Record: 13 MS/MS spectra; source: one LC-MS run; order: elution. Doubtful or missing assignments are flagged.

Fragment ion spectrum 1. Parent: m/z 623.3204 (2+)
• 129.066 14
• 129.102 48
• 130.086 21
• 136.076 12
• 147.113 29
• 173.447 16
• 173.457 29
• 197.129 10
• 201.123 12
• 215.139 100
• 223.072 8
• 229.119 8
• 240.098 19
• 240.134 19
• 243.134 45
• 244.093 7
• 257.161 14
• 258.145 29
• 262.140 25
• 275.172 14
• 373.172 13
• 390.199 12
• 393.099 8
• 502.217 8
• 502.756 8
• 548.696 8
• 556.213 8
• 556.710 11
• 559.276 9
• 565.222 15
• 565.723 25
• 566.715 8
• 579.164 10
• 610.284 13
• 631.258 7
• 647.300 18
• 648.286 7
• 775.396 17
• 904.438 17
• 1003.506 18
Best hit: EIVEKEENQK (prob. 0.99)
Taxon: Fusobacterium nucleatum; Order not fixed by the main ion series: E1-I2, E6-N8
Explained peaks: 147.113 [y1+] | 275.172 [y2+] | 647.300 [y5+] | 775.396 [y6+] | 904.438 [y7+] | 1003.506 [y8+] | 243.134 [b2+] | 129.102 [y1-H2O+] | 130.086 [y1-NH3+] | 257.161 [y2-H2O+] | 258.145 [y2-NH3+] | 215.139 [a2+] | 201.123 [internal VE-CO] | 229.119 [internal VE] | 244.093 [internal EN]

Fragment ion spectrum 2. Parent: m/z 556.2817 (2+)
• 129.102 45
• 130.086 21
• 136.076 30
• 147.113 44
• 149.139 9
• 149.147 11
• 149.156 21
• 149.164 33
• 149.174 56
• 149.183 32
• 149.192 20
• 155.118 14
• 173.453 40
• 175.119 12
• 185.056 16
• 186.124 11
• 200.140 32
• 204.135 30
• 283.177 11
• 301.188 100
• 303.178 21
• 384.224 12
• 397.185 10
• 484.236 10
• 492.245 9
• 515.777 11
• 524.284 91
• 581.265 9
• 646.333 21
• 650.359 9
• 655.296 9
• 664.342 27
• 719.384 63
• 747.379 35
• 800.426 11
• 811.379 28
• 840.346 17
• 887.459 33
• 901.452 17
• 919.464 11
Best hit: RTYVGSM[Oxidation]PGK (prob. 0.90)
Taxon: Fusobacterium nucleatum; Order not fixed by the main ion series: R1-S6
Explained peaks: 147.113 [y1+] | 204.135 [y2+] | 301.188 [y3+] | 664.342 [b6+] | 811.379 [b7+] | 129.102 [y1-H2O+] | 130.086 [y1-NH3+] | 186.124 [y2-H2O+] | 283.177 [y3-H2O+] | 384.224 [y4-CH4SO+] | 646.333 [b6-H2O+] | 747.379 [b7-CH4SO+] | 397.185 [b7-H2O++] | 901.452 [b9-CH4SO+] | 524.284 [precursor-CH4SO++] | 136.076 [Imm-Y]

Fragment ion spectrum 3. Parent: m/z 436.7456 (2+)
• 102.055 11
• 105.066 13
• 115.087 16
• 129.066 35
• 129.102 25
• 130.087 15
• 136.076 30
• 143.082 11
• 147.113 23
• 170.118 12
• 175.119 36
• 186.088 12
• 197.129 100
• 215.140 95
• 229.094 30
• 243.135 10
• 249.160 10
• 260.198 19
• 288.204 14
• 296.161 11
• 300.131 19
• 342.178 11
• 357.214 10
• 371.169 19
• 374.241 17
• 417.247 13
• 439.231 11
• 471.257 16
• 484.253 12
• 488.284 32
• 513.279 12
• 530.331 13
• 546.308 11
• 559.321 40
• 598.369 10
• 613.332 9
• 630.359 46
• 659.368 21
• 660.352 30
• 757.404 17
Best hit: EIAANNLK (prob. 0.99)
Taxon: Fusobacterium nucleatum; Order not fixed by the main ion series: E1-I2
Explained peaks: 147.113 [y1+] | 260.198 [y2+] | 374.241 [y3+] | 488.284 [y4+] | 559.321 [y5+] | 630.359 [y6+] | 243.135 [b2+] | 129.102 [y1-H2O+] | 130.087 [y1-NH3+] | 357.214 [y3-NH3+] | 471.257 [y4-NH3+] | 613.332 [y6-NH3+] | 296.161 [b3-H2O+] | 102.055 [a1+] | 215.140 [a2+] | 300.131 [internal ANN] | 342.178 [internal NNL] | 371.169 [internal AANN]

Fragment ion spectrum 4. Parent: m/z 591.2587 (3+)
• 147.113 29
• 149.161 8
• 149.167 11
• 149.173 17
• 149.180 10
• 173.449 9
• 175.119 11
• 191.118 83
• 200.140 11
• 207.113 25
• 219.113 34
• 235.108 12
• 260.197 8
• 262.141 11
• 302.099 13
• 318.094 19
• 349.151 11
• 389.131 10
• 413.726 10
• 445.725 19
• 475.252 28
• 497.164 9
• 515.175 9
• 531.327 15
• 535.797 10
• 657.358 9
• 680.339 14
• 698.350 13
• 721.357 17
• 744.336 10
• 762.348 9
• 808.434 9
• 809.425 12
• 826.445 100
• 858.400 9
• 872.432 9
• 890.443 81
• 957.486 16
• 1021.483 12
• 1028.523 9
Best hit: FAGSSDDAMPM[Oxidation]DRIDK (prob. 0.90)
Taxon: Fusobacterium nucleatum; Order not fixed by the main ion series: F1-A2, G3-A8, P10-D12, R13-I14
Explained peaks: 147.113 [y1+] | 262.141 [y2+] | 531.327 [y4+] | 890.443 [y7+] | 445.725 [y7++] | 1021.483 [y8+] | 219.113 [b2+] | 826.445 [y7-CH4SO+] | 872.432 [y7-H2O+] | 413.726 [y7-CH4SO++] | 957.486 [y8-CH4SO+] | 1028.523 [y9-CH4SO+] | 191.118 [a2+] | 302.099 [internal DDA] | 318.094 [internal SDD] | 389.131 [internal SDDA] | 744.336 [internal PM[Oxidation]DRID]

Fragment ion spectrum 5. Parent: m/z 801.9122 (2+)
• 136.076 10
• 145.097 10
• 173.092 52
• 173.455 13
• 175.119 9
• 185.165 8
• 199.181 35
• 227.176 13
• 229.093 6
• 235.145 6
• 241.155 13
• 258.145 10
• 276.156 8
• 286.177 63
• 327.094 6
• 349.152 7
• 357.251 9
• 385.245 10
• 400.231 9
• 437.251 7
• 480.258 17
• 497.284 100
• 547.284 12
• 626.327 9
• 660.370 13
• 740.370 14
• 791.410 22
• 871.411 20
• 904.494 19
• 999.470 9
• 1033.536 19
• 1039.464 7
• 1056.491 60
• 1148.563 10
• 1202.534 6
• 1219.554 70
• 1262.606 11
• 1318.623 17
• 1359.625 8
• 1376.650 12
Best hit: LLNNDELMIRDEK (prob. 0.99)
Taxon: Fusobacterium nucleatum; Order not fixed by the main ion series: R10-D11, E12-K13
Explained peaks: 276.156 [y2+] | 547.284 [y4+] | 660.370 [y5+] | 791.410 [y6+] | 904.494 [y7+] | 1033.536 [y8+] | 1148.563 [y9+] | 1262.606 [y10+] | 1376.650 [y11+] | 227.176 [b2+] | 258.145 [y2-H2O+] | 1359.625 [y11-NH3+] | 437.251 [b4-H2O+] | 199.181 [a2+]

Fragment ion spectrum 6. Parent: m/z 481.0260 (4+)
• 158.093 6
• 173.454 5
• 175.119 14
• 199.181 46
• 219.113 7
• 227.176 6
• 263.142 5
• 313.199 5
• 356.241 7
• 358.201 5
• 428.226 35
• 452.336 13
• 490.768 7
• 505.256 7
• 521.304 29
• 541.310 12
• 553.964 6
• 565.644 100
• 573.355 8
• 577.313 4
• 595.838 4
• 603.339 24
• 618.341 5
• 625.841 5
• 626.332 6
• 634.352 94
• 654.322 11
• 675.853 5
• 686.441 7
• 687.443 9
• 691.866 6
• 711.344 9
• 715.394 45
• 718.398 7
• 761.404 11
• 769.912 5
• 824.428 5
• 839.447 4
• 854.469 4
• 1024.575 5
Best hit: LIGVRDPEGLRPLC[Carbamidomethyl]LGR (prob. 0.99)
Taxon: Fusobacterium nucleatum; Order not fixed by the main ion series: G3-V4, P7-E8, G9-R11, C14-G16
Explained peaks: 175.119 [y1+] | 505.256 [y4+] | 618.341 [y5+] | 715.394 [y6+] | 358.201 [y6++] | 521.304 [y9++] | 634.352 [y11++] | 691.866 [y12++] | 769.912 [y13++] | 565.644 [y15+++] | 603.339 [y16+++] | 227.176 [b2+] | 158.093 [y1-NH3+] | 854.469 [y7-NH3+] | 1024.575 [y9-NH3+] | 577.313 [y10-NH3++] | 625.841 [y11-NH3++] | 761.404 [y13-NH3++] | 839.447 [y15-NH3++] | 199.181 [a2+] | 313.199 [internal GVR] | 428.226 [internal GVRD]

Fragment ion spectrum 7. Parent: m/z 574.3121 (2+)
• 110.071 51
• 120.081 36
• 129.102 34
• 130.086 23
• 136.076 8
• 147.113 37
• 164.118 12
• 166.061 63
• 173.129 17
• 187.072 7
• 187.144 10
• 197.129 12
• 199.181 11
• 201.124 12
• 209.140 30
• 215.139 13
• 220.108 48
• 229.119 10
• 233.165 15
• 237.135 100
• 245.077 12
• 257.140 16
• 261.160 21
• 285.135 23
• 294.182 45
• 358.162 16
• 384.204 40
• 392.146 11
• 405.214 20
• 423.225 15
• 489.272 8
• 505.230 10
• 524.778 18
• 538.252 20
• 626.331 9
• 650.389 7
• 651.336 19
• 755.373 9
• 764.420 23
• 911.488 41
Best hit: VHFLLDEFK (prob. 0.99)
Taxon: Fusobacterium nucleatum; Order not fixed by the main ion series: none
Explained peaks: 147.113 [y1+] | 294.182 [y2+] | 423.225 [y3+] | 538.252 [y4+] | 651.336 [y5+] | 764.420 [y6+] | 911.488 [y7+] | 524.778 [y8++] | 237.135 [b2+] | 384.204 [b3+] | 129.102 [y1-H2O+] | 130.086 [y1-NH3+] | 405.214 [y3-H2O+] | 209.140 [a2+] | 201.124 [internal LD-CO] | 229.119 [internal LD] | 233.165 [internal FL-CO] | 245.077 [internal DE] | 257.140 [internal HF-CO] | 261.160 [internal FL] | 285.135 [internal HF] | 358.162 [internal LDE] | 392.146 [internal DEF] | 489.272 [internal FLLD] | 505.230 [internal LDEF] | 110.071 [Imm-H] | 120.081 [Imm-F]

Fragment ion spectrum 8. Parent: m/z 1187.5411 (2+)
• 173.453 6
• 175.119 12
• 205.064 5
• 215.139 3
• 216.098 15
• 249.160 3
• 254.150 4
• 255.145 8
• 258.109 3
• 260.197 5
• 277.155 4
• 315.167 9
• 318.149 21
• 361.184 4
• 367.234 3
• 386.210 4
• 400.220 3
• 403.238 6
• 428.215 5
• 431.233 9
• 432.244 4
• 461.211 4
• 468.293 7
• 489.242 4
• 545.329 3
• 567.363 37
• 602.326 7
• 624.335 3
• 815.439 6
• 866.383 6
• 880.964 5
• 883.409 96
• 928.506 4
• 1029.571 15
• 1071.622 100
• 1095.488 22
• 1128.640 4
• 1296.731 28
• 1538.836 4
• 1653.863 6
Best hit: IGM[Oxidation]ILTQEFDDPDPGNNYYR (prob. 0.90)
Taxon: Fusobacterium nucleatum; Order not fixed by the main ion series: I1-M3, L5-D11, P12-D13, P14-Y19
Explained peaks: 175.119 [y1+] | 883.409 [y7+] | 1095.488 [y9+] | 318.149 [b3+] | 431.233 [b4+] | 866.383 [y7-NH3+] | 254.150 [b3-CH4SO+] | 367.234 [b4-CH4SO+] | 403.238 [a4+]

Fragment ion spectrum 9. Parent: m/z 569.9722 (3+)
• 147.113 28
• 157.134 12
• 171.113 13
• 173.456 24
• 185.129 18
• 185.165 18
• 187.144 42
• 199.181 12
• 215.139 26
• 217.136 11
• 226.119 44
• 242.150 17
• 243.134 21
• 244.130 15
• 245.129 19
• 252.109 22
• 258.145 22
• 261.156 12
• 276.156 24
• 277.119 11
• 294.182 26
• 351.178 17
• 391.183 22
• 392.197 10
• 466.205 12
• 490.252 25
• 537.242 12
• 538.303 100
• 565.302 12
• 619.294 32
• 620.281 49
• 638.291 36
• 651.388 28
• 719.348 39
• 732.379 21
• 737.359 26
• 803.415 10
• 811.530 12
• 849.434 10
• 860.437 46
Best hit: LAAPTVEQYAVASLM[Oxidation]K (prob. 0.60)
Explained peaks: 147.113 [y1+] | 565.302 [y5+] | 185.129 [b2+] | 277.119 [y2-NH3+] | 157.134 [a2+]
Another precursor seems to contribute: GGHVDATVLGALEVDEK, charge 3, m/z 570.63; its peaks: 252.109 [b3+] | 276.156 [y2+] | 351.178 [b4+] | 391.183 [y3+] | 466.205 [b5+] | 490.252 [y4+] | 537.242 [b6+] | 619.294 [y5+] | 638.291 [b7+] | 732.379 [y6+] | 737.359 [b8+] | 803.415 [y7+] | 860.437 [y8+]

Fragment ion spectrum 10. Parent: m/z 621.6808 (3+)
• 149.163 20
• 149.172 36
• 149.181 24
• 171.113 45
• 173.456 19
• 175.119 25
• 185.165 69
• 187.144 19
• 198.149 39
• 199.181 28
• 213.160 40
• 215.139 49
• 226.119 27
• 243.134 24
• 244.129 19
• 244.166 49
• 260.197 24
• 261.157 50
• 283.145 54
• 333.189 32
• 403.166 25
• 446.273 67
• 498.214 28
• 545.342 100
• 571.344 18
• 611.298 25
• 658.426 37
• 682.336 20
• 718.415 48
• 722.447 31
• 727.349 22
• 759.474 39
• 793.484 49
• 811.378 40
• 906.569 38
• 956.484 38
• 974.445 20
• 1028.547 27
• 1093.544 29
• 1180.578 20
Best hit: QVATATNDGVIATTFILK (prob. 0.90)
Taxon: Fusobacterium nucleatum; Order not fixed by the main ion series: Q1-V10, T13-F15, L17-K18
Explained peaks: 260.197 [y2+] | 187.144 [y3++] | 722.447 [y6+] | 793.484 [y7+] | 906.569 [y8+]

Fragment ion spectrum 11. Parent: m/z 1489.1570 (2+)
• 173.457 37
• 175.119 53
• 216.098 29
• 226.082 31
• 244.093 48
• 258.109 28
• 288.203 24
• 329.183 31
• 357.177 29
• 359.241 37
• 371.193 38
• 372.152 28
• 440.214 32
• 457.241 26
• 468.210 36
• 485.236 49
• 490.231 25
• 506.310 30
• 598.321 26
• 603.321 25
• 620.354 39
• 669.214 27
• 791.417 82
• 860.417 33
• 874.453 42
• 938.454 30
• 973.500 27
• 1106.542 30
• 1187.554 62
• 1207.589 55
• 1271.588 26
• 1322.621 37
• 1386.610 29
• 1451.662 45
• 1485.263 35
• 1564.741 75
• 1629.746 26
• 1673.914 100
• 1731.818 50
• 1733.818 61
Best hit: GGDGSENSLSSGMAVLEDTTMM[Oxidation]GNNFAIR (prob. 0.85)
Taxon: Fusobacterium nucleatum; Order not fixed by the main ion series: G1-E17, T19-M21, G23-N24
Explained peaks: 175.119 [y1+] | 288.203 [y2+] | 359.241 [y3+] | 506.310 [y4+] | 620.354 [y5+] | 791.417 [y7+] | 938.454 [y8+] | 1271.588 [y11+] | 1386.610 [y12+] | 603.321 [y5-NH3+] | 874.453 [y8-CH4SO+] | 1106.542 [y10-CH4SO+] | 1207.589 [y11-CH4SO+] | 1322.621 [y12-CH4SO+] | 1451.662 [y13-CH4SO+] | 1564.741 [y14-CH4SO+]

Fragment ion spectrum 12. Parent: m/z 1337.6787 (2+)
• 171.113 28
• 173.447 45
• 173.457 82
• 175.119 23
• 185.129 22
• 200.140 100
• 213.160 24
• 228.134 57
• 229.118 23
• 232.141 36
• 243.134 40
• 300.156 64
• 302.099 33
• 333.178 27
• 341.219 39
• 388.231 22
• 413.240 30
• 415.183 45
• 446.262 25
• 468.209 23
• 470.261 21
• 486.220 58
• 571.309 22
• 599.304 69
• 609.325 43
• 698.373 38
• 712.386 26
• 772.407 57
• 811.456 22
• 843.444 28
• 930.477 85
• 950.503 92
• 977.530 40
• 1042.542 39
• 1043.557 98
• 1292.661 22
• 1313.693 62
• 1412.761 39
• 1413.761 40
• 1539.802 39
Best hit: LAIDGEIVIGEGEIDEAPMLYIGEK (prob. 0.90)
Taxon: Fusobacterium nucleatum; Order not fixed by the main ion series: L1-A2, I3-D4, I9-A17, P18-L20, G23-K25
Explained peaks: 333.178 [y3+] | 446.262 [y4+] | 609.325 [y5+] | 950.503 [y8+] | 185.129 [b2+] | 413.240 [b4+] | 470.261 [b5+] | 599.304 [b6+] | 712.386 [b7+] | 811.456 [b8+] | 571.309 [a6+] | 300.156 [internal AID] | 302.099 [internal DGE] | 415.183 [internal IDGE]

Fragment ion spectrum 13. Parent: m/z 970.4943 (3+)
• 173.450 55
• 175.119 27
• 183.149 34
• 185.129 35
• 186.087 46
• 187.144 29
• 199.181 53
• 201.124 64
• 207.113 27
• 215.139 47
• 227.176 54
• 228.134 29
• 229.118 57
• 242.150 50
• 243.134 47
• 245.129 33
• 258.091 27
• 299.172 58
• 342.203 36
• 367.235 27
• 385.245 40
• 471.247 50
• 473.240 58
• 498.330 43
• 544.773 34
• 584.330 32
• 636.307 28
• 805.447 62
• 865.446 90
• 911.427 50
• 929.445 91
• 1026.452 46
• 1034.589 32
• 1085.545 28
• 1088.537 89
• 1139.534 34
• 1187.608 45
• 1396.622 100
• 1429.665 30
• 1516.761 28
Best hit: IAALEEGEAGIAMSSGM[Oxidation]GAISSTLWTVLK (prob. 0.30); or IAALEEGEAGIAM[Oxidation]SSGMGAISSTLWTVLK (prob. 0.25)
Too few site-determining ions to place the modification firmly.
Explained peaks under the best match: 1034.589 [y9+] | 185.129 [b2+]

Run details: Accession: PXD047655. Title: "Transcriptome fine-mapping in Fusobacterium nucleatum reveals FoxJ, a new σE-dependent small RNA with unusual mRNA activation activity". Sample species: Fusobacterium nucleatum subsp. nucleatum ATCC 23726. The proteins were cleaved with trypsin. Data were collected with HCD fragmentation on Orbitrap Fusion.